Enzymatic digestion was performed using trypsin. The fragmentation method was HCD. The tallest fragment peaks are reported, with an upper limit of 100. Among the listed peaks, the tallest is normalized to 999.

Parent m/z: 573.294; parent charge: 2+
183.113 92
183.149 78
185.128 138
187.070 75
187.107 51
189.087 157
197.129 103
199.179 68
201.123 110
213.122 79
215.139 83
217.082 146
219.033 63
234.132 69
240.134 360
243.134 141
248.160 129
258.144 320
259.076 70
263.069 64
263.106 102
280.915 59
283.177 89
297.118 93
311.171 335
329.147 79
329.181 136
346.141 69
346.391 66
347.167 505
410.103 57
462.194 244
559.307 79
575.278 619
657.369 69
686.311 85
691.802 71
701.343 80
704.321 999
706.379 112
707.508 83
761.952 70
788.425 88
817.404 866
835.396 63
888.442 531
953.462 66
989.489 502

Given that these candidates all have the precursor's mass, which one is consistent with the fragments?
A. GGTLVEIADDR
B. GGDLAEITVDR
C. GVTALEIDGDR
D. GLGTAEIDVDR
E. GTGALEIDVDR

GVTALEIDGDR, option C. The b and y ion matches total 2 for A, 0 for B, 9 for C, 2 for D and 0 for E.

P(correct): 0.99
Peaks accounted for:
- 347.167: y3
- 462.194: y4
- 575.278: y5
- 704.321: y6
- 817.404: y7
- 888.442: y8
- 989.489: y9
- 258.144: b3
- 329.181: b4
- 686.311: y6-H2O
- 240.134: b3-H2O
- 311.171: b4-H2O
- 953.462: b10-H2O
- 183.113: int VT-H2O
- 185.128: int AL
- 201.123: int VT
- 215.139: int LE-CO
- 243.134: int LE